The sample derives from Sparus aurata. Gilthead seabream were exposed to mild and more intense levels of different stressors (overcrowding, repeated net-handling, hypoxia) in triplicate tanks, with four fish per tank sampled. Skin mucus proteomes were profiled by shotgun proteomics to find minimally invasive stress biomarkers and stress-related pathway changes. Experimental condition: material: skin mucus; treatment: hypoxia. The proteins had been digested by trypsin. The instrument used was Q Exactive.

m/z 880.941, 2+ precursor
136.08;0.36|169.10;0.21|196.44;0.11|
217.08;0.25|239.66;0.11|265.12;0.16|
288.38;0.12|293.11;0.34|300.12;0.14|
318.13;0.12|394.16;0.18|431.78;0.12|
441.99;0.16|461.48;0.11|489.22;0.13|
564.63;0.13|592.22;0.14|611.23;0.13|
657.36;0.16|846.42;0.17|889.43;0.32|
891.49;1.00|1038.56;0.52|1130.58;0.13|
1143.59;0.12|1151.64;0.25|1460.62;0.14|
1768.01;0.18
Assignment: TDTYELFPATFQTVK
How sure: very likely
Modifications: none | Monoisotopic mass: 1759.8669 Da | Matched intensity: 61% | Backbone bonds with an ion: 5 of 14 | Protein: Hephaestin (CP, A0A671YT73) | Position in protein: 1016-1030 | Protein's organism: Sparus aurata | Observed mass: 1759.867 Da
Peak labels:
imm Y 136.08
internal PA 169.10
b2 217.08
internal TY 265.12
internal YE 293.11
b3-18 300.12
b3 318.13
internal TYE 394.16
b5-18 592.22
y8 891.49
y9 1038.56
y10 1151.64